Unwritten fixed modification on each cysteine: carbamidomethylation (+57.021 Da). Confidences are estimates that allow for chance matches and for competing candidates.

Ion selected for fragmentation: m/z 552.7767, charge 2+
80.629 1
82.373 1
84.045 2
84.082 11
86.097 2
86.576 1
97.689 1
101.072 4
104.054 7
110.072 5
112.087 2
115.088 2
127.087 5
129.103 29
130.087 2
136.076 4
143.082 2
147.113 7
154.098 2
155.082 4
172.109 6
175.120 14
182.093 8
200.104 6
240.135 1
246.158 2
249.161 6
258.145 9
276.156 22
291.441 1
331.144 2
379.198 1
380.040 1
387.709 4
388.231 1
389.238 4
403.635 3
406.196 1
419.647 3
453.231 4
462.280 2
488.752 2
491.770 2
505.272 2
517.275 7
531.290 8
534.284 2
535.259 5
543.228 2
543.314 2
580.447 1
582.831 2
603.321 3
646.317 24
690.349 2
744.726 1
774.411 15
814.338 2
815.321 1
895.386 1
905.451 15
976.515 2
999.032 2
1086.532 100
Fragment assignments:
y1 +R: 175.12
y3 +NV: 388.23
y4 +E: 517.28
y5 +E: 646.32
y6 +K: 774.41
y6^2: 387.71
y7 +M: 905.45
y7^2: 453.23
y8^2 +A: 488.75
b2 +QA: 200.10
b3 +M: 331.14
y6-NH3^2: 379.20
b2-H2O: 182.09
b7-NH3: 814.34
a1: 101.07
a2: 172.11
imm(E-H2O): 84.05
imm(K-NH3): 84.08
imm(M): 104.05
imm(R-NH3): 112.09
Suggested sequence: QAMKEENVR
Estimated confidence: confident, 99%
Chemical formula: C44H77N15O16S | Explained intensity: 34% | Measured neutral mass: 1103.539 Da

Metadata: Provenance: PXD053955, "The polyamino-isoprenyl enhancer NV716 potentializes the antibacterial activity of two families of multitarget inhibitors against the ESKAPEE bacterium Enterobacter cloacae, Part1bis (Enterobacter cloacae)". Source species: Enterobacter cloacae. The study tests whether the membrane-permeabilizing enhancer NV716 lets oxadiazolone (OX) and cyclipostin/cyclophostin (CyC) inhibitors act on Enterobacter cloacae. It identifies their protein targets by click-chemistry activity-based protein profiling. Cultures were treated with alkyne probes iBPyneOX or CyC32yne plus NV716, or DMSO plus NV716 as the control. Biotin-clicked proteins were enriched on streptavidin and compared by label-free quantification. The sample: strain: ATCC 23355; material: cell lysate; extract: streptavidin enrichment of click-labelled proteins. Proteolysis was carried out with trypsin. Instrument = Q Exactive Plus. Charge deconvolution was applied to those fragments whose charge was readable.